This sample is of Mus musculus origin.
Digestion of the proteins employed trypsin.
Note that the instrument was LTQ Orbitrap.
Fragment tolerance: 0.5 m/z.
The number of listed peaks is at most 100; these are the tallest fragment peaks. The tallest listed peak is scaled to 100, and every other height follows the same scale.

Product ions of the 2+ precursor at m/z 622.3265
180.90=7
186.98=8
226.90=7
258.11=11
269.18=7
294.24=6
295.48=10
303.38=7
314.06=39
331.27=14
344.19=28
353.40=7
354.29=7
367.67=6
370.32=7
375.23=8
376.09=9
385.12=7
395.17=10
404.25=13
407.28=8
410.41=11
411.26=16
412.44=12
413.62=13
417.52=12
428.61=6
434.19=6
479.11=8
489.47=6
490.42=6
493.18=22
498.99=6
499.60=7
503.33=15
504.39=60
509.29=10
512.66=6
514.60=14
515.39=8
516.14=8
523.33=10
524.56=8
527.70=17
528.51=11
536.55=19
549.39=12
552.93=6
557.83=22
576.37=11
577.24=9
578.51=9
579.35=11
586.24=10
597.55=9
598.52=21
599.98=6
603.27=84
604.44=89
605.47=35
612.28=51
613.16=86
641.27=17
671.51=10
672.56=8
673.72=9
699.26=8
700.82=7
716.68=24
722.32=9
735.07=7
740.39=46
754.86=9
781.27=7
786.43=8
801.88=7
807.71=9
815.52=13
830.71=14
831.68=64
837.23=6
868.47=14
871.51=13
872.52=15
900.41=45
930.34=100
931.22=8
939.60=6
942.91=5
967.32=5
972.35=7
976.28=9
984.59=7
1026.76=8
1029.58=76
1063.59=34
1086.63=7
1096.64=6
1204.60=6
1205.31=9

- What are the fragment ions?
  [(344.19, "y2 +YR(+6)"), (504.39, "y3 +C(cam)"), (603.27, "y4 +V"), (831.68, "y6 +DL"), (930.34, "y7 +V"), (1029.58, "y8 +V"), (314.06, "b3 +DVV"), (641.27, "b6 +VDL"), (740.39, "b7 +V"), (900.41, "b8 +C(cam)"), (1063.59, "b9 +Y"), (586.24, "y4-NH3"), (699.26, "y5-NH3"), (395.17, "b4-H2O"), (722.32, "b7-H2O"), (186.98, "a2"), (385.12, "a4"), (613.16, "p-H2O++"), (931.22, "y7 iso1")]

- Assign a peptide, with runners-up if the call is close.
  1. DVVVDLVC(cam)YR(+6) (prob. 0.99)

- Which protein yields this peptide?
  2-oxoglutarate dehydrogenase complex component E1 (Ogdh, Q60597), residues 500 to 509; it is shared, with other genes numbering 1.

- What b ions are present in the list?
  b3, b6, b7, b8 and b9.

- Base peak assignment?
  m/z 930.34 is y7: the last 7 residues (VDLVCYR), charge 1+.

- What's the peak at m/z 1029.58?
  m/z 1029.58 is due to y8, that is, the last 8 residues (VVDLVCYR), charge 1+.